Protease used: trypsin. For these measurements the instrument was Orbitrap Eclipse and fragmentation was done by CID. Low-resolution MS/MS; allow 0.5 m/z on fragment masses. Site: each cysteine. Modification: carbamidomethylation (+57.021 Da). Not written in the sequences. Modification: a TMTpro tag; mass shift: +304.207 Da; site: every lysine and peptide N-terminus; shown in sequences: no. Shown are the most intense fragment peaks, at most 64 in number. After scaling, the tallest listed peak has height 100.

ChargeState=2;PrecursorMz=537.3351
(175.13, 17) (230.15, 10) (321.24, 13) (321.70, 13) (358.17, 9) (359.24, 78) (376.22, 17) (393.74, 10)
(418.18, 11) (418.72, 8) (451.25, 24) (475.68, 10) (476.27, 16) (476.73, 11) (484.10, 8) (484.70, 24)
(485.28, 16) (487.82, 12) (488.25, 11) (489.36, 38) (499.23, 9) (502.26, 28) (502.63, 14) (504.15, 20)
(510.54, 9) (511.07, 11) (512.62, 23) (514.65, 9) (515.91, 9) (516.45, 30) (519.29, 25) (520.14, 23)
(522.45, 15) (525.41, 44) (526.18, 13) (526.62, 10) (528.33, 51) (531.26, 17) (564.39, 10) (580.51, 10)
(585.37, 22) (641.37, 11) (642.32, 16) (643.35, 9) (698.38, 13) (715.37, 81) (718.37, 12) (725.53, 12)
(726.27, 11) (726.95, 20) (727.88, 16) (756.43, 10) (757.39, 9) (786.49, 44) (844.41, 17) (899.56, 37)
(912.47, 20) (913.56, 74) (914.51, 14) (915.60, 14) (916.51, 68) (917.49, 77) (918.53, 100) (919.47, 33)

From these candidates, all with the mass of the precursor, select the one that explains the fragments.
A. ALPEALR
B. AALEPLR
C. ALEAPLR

It's A: ALPEALR. Matches (b and y ions) = 10 for A, 6 for B and 7 for C.

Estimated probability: 0.99
Labelled peaks:
175.13 y1
359.24 y3
376.22 b1
488.25 y4
489.36 b2
528.33 precursor-H2O++
585.37 y5
698.38 y6
715.37 b4
786.49 b5
899.56 b6